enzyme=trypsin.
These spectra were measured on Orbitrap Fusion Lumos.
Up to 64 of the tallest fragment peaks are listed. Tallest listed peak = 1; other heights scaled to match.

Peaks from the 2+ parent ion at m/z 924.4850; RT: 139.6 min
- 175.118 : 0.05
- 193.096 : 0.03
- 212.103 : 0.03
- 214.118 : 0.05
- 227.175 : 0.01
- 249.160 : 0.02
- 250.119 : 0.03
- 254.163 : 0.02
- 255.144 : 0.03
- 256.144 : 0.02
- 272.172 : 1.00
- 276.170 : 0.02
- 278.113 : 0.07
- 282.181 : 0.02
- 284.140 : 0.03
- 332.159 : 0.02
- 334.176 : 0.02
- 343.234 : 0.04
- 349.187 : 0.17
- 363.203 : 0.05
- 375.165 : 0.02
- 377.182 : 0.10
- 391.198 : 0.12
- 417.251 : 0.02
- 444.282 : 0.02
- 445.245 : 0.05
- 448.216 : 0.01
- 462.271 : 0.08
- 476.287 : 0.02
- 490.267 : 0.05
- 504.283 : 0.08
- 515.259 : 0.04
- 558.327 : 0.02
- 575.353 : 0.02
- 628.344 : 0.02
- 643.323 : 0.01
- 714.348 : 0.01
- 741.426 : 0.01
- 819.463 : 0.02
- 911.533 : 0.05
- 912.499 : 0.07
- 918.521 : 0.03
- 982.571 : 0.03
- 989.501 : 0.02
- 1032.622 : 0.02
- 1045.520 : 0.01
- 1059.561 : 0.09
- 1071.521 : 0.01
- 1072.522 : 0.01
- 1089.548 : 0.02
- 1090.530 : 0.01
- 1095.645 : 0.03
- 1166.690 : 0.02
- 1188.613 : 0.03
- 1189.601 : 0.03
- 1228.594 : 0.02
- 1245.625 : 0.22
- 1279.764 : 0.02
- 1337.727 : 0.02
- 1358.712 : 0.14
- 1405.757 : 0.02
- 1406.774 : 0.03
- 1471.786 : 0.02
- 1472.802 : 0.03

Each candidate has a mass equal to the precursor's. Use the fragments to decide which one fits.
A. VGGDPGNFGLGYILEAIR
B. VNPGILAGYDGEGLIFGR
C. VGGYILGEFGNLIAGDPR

(C)

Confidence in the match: 99%
Fragment assignments:
175.118,y1
272.172,y2
515.259,y5
628.344,y6
741.426,y7
912.499,y9
1059.561,y10
1188.613,y11
1245.625,y12
1358.712,y13
1471.786,y14
214.118,b3
377.182,b4
490.267,b5
254.163,y2-H2O
255.144,y2-NH3
1228.594,y12-NH3
1089.548,b11-H2O
1090.530,b11-NH3
349.187,a4
462.271,a5
227.175,internal-IL
278.113,internal-GGY
334.176,internal-GYI
391.198,internal-GGYI